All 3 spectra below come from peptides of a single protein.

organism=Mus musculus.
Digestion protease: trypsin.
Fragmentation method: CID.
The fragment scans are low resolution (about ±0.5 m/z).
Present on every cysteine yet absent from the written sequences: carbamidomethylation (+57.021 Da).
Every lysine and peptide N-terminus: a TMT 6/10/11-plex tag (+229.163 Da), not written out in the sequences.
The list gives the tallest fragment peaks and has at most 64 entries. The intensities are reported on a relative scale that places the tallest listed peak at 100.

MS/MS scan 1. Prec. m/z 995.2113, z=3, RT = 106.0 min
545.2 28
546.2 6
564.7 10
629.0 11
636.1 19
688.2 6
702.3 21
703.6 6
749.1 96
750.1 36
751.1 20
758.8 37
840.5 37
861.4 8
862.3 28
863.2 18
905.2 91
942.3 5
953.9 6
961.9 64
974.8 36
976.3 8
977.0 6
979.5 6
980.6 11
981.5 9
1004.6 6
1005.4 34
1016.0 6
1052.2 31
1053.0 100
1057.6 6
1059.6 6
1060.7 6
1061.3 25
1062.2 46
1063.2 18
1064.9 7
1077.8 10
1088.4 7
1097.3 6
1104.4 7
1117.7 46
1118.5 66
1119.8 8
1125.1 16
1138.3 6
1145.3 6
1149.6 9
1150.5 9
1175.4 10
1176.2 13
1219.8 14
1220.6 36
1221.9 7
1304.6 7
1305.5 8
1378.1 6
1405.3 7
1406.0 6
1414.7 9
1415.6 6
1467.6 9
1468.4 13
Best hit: SLDKPEQFLYELSLIPNFSER, firm
Peak annotations:
mz,ion
749.1,y6
905.2,b11^2+
1118.5,b15^2+
961.9,b12^2+
840.5,b10^2+
758.8,b9^2+
750.1,y6 isotope
1220.6,y18^2+
1005.4,b13^2+
545.2,b3
862.3,y7
1061.3,b14^2+
702.3,b8^2+
863.2,y7 isotope
629.0,b7^2+
1175.4,y10
564.7,b6^2+
1467.6,y12
1405.3,b20^2+
1304.6,y11
546.2,b3 isotope

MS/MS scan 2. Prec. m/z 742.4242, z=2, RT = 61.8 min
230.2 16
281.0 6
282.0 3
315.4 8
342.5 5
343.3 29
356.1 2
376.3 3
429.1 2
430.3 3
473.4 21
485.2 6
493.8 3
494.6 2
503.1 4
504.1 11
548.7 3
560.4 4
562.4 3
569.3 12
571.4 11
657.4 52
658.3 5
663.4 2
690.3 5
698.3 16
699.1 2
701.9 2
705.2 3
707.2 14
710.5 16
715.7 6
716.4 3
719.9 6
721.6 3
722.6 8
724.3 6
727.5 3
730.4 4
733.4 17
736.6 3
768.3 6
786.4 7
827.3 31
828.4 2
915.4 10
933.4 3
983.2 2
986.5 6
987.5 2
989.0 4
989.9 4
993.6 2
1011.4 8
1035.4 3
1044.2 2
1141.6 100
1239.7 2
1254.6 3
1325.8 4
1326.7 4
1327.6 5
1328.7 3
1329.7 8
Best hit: LPEEEPSPK, firm
Peak annotations:
mz,ion
1141.6,y8
657.4,y4
827.3,b5
343.3,b1
473.4,y2
733.4,parent-H2O^2+
698.3,b4
569.3,b3
571.4,y8^2+
915.4,y6
1011.4,b7
315.4,a1
786.4,y5
768.3,y5-H2O
658.3,y4 isotope
560.4,y3
376.3,y1
828.4,b5 isotope
993.6,b7-H2O

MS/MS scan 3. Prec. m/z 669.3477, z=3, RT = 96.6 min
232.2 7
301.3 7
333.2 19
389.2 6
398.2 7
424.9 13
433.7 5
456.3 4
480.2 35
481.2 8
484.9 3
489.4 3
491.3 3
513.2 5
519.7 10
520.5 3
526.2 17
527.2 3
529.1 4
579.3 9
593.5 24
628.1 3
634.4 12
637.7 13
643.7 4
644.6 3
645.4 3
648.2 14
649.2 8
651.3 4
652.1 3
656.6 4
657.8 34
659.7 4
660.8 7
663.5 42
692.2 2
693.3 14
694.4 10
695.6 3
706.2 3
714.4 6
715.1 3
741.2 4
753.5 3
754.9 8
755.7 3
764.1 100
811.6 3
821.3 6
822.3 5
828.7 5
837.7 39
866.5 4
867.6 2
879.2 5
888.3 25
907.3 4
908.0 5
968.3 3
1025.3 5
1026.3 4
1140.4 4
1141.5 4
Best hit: APGAPATADGFQNVFTGR, firm
Peak annotations:
mz,ion
764.1,b14^2+
663.5,parent-H2O^3+
837.7,b15^2+
480.2,y4
657.8,b12^2+
888.3,b16^2+
593.5,b11^2+
333.2,y3
526.2,b4
693.3,y6
519.7,b10^2+
579.3,y5
754.9,b14-H2O^2+
481.2,y4 isotope
301.3,b1
398.2,b2
232.2,y2
821.3,y7
714.4,b13^2+
513.2,y9^2+
866.5,b8
1140.4,y10
527.2,b4 isotope
491.3,b9^2+
968.3,y8
867.6,b8 isotope

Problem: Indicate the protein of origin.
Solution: Formin-2 (Fmn2, Q9JL04).